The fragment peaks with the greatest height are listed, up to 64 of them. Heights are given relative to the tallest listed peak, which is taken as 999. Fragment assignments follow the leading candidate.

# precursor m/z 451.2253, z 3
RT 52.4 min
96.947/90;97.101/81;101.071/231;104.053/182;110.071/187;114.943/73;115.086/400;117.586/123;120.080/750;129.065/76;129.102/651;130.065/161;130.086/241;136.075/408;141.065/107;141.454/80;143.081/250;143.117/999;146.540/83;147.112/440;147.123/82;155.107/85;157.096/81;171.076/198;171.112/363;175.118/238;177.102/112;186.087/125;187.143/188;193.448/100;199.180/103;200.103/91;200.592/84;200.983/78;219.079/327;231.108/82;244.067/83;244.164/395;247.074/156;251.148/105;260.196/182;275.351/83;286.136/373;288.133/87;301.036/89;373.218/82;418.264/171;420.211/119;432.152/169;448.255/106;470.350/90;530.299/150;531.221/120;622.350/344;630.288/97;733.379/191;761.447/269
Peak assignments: [(147.11, "y1 +K"), (260.20, "y2 +L"), (418.26, "y4 +GT"), (622.35, "y6 +GF"), (171.11, "b2 +AV"), (286.14, "b3 +D"), (531.22, "b5 +MN"), (129.10, "y1-18"), (130.09, "y1-17"), (733.38, "y7-17"), (143.12, "a2"), (432.15, "int. DMNA"), (101.07, "immonium Q"), (104.05, "immonium M"), (120.08, "immonium F")]
Likeliest peptide: AVDMNAQGFGTLK
Confidence: 99%
Mods: none | Explained intensity: 47% | Cleavages seen: 7 of 12 | Protein: Putative nitrite oxidoreductase, membrane subunit (NITMOv2_0740, A0A0K2G877) | Location: 154-166 | Stretches of unproven order: A1-V2, M4-N5, A6-Q7, G8-F9, G10-T11

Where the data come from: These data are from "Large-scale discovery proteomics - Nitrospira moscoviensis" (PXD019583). The sample material stems from Nitrospira moscoviensis. The sample: run type: fraction series; strain: M-1; genome: NZ_CP011801.1; material: cells; medium: NOB mineral salts medium with nitrite; setting: membrane bioreactor, steady state; extract: soluble protein fraction, high pH reversed-phase fractionated; fraction: high pH fraction 5. The digest was prepared with trypsin. Instrument: Q Exactive.